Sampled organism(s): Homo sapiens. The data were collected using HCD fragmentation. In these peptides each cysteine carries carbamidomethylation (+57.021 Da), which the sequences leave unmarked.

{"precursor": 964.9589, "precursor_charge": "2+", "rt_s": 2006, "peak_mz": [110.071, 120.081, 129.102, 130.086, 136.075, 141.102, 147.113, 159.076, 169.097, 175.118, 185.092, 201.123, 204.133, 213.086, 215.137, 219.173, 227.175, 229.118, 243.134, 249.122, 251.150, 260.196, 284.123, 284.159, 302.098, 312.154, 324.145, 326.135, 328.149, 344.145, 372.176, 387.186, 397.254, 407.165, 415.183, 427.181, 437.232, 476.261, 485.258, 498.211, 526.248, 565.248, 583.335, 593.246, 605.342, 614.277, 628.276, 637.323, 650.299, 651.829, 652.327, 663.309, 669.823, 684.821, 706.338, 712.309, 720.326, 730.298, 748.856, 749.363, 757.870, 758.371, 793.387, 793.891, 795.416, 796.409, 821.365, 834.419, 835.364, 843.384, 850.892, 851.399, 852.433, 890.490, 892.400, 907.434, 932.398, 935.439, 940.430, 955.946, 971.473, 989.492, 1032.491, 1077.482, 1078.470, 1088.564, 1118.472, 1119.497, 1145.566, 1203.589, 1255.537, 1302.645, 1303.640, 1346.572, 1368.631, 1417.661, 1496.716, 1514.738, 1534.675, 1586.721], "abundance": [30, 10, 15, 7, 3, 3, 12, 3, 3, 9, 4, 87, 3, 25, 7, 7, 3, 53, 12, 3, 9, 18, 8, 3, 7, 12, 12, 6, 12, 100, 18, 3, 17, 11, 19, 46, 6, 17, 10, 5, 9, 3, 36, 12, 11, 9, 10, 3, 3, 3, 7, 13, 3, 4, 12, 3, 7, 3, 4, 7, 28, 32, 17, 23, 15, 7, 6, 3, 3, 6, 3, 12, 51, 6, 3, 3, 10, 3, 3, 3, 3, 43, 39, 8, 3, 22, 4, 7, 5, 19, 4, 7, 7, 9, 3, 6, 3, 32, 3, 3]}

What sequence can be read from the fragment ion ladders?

With a charge of 2+, the precursor at m/z 964.9589 amounts to 1927.903 Da as a neutral molecule.

Here is the y series, read from the C-terminus and starting from water plus a proton (19.018):
y1 147.113: +128.095 = K
y2 260.196: +113.083 = L/I
y3 397.254: +137.058 = H
y4 583.335: +186.081 = W
y6 795.416: +212.081 = a gap consistent with D + P
y7 852.433: +57.017 = G
y8 989.492: +137.059 = H
y9 1088.564: +99.072 = V
y10 1203.589: +115.025 = D
y11 1302.645: +99.056 = V
y13 1514.738: +212.093 = a gap consistent with D + P
Last y -> MH+ (whole peptide): 414.17 = an unresolved gap

b ladder, read from the N-terminal end, beginning with a proton (1.007):
b2 229.118: +228.111 = a gap consistent with D + L/I, or E + V, or M + P
b3 344.145: +115.027 = D
b4 415.183: +71.038 = A
b 940.430: +525.247 = an unresolved gap
b 1077.482: +137.052 = H
b 1346.572: +269.090 = an unresolved gap

From these steps alone: [228.111 Da]DA[212.093 Da]VDVHG[212.081 Da]WHLK. I and L are not distinguished.

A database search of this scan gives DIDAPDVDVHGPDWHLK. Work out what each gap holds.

228.111: DI, 228.111 by calculation
212.093: PD, 212.080 by calculation
212.081: PD, 212.080 by calculation
Calculated mass 1927.906 Da; observed 1927.903 Da.

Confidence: 99%
Peaks accounted for:
- 147.11: y1
- 260.20: y2
- 397.25: y3
- 583.34: y4
- 795.42: y6
- 852.43: y7
- 989.49: y8
- 1088.56: y9
- 1203.59: y10
- 1302.65: y11
- 651.83: y11++
- 1514.74: y13
- 757.87: y13++
- 793.39: y14++
- 850.89: y15++
- 907.43: y16++
- 229.12: b2
- 344.15: b3
- 415.18: b4
- 940.43: b9
- 1077.48: b10
- 1346.57: b13
- 835.36: b15++
- 129.10: y1-H2O
- 130.09: y1-NH3
- 834.42: y7-H2O
- 971.47: y8-H2O
- 1496.72: y13-H2O
- 748.86: y13-H2O++
- 749.36: y13-NH3++
- 326.14: b3-H2O
- 201.12: a2
- 387.19: a4
- 955.95: precursor-H2O++
- 141.10: int(AP-CO)
- 169.10: int(AP)
- 185.09: int(PD-CO)
- 213.09: int(PD)
- 251.15: int(HL)
- 284.12: int(DAP)
- 312.15: int(PDV)
- 324.15: int(WH)
- 407.17: int(HGPD)
- 427.18: int(PDVD)
- 437.23: int(WHL)
- 526.25: int(PDVDV)
- 663.31: int(PDVDVH)
- 110.07: imm H
- 758.37: y13++ 13C
- 793.89: y14++ 13C
- 1303.64: y11 13C